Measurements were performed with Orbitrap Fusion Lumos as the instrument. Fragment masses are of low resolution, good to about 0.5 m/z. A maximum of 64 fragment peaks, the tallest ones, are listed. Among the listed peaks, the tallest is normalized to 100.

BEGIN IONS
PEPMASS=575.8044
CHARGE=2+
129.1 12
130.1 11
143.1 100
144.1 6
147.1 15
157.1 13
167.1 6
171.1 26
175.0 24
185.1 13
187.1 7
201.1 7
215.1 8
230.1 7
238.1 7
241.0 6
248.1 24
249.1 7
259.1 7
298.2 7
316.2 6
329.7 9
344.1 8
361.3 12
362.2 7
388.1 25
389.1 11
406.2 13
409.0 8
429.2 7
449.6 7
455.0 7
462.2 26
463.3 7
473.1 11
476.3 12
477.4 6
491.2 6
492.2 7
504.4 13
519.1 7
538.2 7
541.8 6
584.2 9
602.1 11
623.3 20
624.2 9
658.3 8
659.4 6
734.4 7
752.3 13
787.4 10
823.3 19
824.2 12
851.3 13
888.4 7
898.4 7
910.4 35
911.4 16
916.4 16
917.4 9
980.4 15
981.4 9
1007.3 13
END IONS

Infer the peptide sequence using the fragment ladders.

For precursor m/z 575.8044 and charge 2+: neutral mass 1149.594 Da.

y series, C-terminal end first, starting from the mass of water plus a proton (19.018):
y1 147.1: +128.1 = K/Q
y2 248.1: +101.0 = T
y3 361.3: +113.2 = L/I
y4 462.2: +100.9 = T
y? 851.3: +389.1 = an open gap
y? 980.4: +129.1 = E
Taking the last y ion from MH+ leaves 170.2 = a gap that could be A + V, or G + L/I

Start at 1.007 (a proton) and follow the b series from the N-terminus:
b2 171.1: +170.1 = a gap that could be A + V, or G + L/I
b4 429.2: +258.1 = tentatively E + E

Between the cleavages of b 429.2 and y 851.3, by the precursor mass: 128.9 = E
Between the cleavages of b 429.2 and y 462.2, by the precursor mass: 260.2 = a gap that could be E + M, or F + L/I, or L/I + M(+15.99), or P + Y

Combined: (170.1 Da)EE(260.2 Da)TLT(K/Q). These steps give only the mass of each gap. Each L may be isoleucine.

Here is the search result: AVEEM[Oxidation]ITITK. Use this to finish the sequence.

AV weighs 170.106, for the gap of 170.1.
M[Oxidation]I weighs 260.119, for the gap of 260.2.
Peptide mass: 1149.595 Da (calculated).

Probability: 99%
Marked peaks:
ion	m/z
y_1-H2O+	129.1
a_2+	143.1
y_1+	147.1
b_2+	171.1
y_2-H2O+	230.1
y_2+	248.1
y_3-NH3+	344.1
y_3+	361.3
b_4+	429.2
y_4+	462.2
y_4+ iso1	463.3
y_7+	851.3
y_8+	980.4
y_8+ iso1	981.4